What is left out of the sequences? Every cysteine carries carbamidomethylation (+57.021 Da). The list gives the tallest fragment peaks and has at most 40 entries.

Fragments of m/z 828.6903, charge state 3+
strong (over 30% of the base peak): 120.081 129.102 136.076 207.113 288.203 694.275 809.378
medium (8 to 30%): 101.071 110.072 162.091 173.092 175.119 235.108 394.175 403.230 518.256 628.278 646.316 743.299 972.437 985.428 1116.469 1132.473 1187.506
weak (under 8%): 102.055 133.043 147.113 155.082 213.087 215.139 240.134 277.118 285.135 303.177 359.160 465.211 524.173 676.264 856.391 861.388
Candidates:
1. SFFEKFHGDQECYYQDDLR - almost certain, 99%
Elemental formula: C111H150N28O36S
Explained intensity: 69%
From protein: Transcription initiation factor TFIID subunit 5 (TAF5, Q15542)
Location: 262-280
Taxon: Homo sapiens
Order not shown by the fragments: S1-F2, F3-E11
Annotated peaks:
m/z 101.071: imm Q
m/z 102.055: imm E
m/z 110.072: imm H
m/z 120.081: imm F
m/z 133.043: imm C(cam)
m/z 136.076: imm Y
m/z 175.119: y1
m/z 207.113: a2
m/z 235.108: b2
m/z 277.118: internal FE
m/z 285.135: internal FH
m/z 288.203: y2
m/z 403.230: y3
m/z 518.256: y4
m/z 646.316: y5
m/z 809.378: y6
m/z 972.437: y7
m/z 1116.469: y17-H2O^2
m/z 1132.473: y8

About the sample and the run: Species of origin: Homo sapiens. Recorded for this sample: material: peripheral blood mononuclear cells; treatment: inflammatory stimulation; extract: nuclear proteins; method: Q Exactive LC-MS/MS. The proteins had been digested by trypsin. The experiment used HCD for fragmentation.